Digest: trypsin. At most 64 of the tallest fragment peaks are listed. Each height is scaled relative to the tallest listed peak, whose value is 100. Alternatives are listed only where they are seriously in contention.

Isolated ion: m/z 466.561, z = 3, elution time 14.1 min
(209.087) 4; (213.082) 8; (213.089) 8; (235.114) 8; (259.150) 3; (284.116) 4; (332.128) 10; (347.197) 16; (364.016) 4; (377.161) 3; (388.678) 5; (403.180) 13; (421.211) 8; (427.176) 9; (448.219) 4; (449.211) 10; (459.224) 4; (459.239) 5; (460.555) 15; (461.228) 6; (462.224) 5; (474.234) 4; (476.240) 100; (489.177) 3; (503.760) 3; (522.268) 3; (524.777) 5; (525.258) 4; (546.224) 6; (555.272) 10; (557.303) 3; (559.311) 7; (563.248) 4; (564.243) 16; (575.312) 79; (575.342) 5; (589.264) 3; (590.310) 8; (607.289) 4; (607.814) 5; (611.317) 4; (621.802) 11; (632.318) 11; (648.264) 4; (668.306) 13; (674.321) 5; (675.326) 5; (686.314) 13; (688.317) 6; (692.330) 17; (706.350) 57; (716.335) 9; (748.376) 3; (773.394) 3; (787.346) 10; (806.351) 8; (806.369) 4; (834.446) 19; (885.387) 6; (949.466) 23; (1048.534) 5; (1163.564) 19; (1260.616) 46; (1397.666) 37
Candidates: {"HPDVDKMVEATR": "99%"}
PTMs: none; Formula: C58H96N18O20S; Intensity explained: 75%; Observed mass: 1396.661 Da
Peak annotations:
235.114 b2
332.128 b3-H2O
347.197 y3
403.180 b7-H2O²⁺
427.176 int(PDVD)
449.211 b4
459.224 y4-NH3
460.555 prec-H2O³⁺
474.234 int(VDKM)
476.240 y4
524.777 y9²⁺
546.224 b5-H2O
555.272 int(PDVDK)
557.303 y5-H2O
564.243 b5
575.312 y5
621.802 y11-H2O²⁺
674.321 b6-H2O
686.314 int(PDVDKM)
692.330 b6
706.350 y6
806.351 b7-NH3
834.446 y7
949.466 y8
1048.534 y9
1163.564 y10
1260.616 y11
1397.666 prec